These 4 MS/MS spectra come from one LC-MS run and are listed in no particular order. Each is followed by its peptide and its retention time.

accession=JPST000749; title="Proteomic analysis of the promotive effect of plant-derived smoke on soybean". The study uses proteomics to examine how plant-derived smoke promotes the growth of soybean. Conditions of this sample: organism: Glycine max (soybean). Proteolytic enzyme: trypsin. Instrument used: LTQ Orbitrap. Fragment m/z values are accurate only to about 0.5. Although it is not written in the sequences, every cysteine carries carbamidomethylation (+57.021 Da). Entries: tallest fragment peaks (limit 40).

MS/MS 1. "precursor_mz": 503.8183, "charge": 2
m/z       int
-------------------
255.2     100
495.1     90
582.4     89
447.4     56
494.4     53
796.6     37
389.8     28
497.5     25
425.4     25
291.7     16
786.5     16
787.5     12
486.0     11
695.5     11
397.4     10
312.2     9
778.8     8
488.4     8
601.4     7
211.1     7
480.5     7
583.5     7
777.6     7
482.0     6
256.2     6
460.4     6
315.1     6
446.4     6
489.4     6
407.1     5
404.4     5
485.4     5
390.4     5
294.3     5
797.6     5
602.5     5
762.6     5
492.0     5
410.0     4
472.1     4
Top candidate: LPTLPVAPAK, 99%
Ion assignments: b2+ = 211.1 | y6++ = 291.7 | b3-H2O+ = 294.3 | b3+ = 312.2 | y3+ = 315.1 | y8-H2O++ = 389.8 | a4+ = 397.4 | b4+ = 425.4 | y9++ = 447.4 | y5+ = 485.4 | precursor-H2O++ = 495.1 | y6+ = 582.4 | y6+ iso1 = 583.5 | y7+ = 695.5 | y8+ = 796.6 | y8+ iso1 = 797.6
Retention time: 35.0 min

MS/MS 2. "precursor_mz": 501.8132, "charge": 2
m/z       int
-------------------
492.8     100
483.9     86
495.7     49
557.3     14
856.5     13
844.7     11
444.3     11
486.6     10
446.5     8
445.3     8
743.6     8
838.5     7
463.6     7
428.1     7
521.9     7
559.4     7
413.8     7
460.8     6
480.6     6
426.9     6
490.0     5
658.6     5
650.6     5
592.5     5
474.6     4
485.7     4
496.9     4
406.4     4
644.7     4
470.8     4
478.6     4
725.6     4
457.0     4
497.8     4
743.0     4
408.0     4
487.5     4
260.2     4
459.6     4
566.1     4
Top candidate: GTSSILALIK, 99%
Ion assignments: y2+ = 260.2 | y4+ = 444.3 | b5+ = 446.5 | precursor-H2O++ = 492.8 | y5+ = 557.3 | b6+ = 559.4 | b8-H2O+ = 725.6 | b8+ = 743.6 | b9-H2O+ = 838.5 | y8+ = 844.7 | b9+ = 856.5
Retention time: 47.2 min

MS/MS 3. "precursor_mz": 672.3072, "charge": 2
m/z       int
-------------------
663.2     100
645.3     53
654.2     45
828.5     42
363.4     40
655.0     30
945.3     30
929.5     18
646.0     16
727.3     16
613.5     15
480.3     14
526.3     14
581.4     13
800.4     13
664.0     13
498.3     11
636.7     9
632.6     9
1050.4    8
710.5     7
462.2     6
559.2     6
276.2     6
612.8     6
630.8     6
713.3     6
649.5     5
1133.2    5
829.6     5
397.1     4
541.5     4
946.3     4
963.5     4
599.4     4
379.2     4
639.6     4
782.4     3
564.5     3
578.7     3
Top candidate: EPSTTTNSYSTR, 99%
Ion assignments: y2+ = 276.2 | y3+ = 363.4 | b4-H2O+ = 397.1 | b5-H2O+ = 498.3 | y4+ = 526.3 | y5+ = 613.5 | precursor-H2O++ = 663.2 | y6-NH3+ = 710.5 | b7-H2O+ = 713.3 | y6+ = 727.3 | b8-H2O+ = 800.4 | y7+ = 828.5 | y7+ iso1 = 829.6 | y8+ = 929.5 | b9-H2O+ = 963.5 | b10-H2O+ = 1050.4
Retention time: 10.1 min

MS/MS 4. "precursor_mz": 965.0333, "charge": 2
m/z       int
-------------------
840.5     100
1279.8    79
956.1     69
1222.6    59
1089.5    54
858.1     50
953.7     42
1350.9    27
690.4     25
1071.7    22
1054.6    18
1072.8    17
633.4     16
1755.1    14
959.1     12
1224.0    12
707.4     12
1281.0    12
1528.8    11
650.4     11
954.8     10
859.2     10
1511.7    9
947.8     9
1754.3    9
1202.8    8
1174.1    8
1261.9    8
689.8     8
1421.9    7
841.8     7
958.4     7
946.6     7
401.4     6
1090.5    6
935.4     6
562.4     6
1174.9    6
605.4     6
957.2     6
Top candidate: VFNFAAGPATLPENVLLR, 99%
Ion assignments: y3+ = 401.4 | b5-NH3+ = 562.4 | b6-NH3+ = 633.4 | b6+ = 650.4 | b7-NH3+ = 690.4 | b7+ = 707.4 | y7+ = 840.5 | y8+ = 953.7 | y8+ iso1 = 954.8 | precursor-H2O++ = 956.1 | b10-H2O+ = 958.4 | y9+ = 1054.6 | b11-H2O+ = 1071.7 | b11-H2O+ iso1 = 1072.8 | b11+ = 1089.5 | b11+ iso1 = 1090.5 | y11+ = 1222.6 | y12-H2O+ = 1261.9 | y12+ = 1279.8 | y12+ iso1 = 1281.0 | y13+ = 1350.9 | y14+ = 1421.9 | b15-NH3+ = 1511.7 | b15+ = 1528.8 | b17+ = 1755.1
Retention time: 59.9 min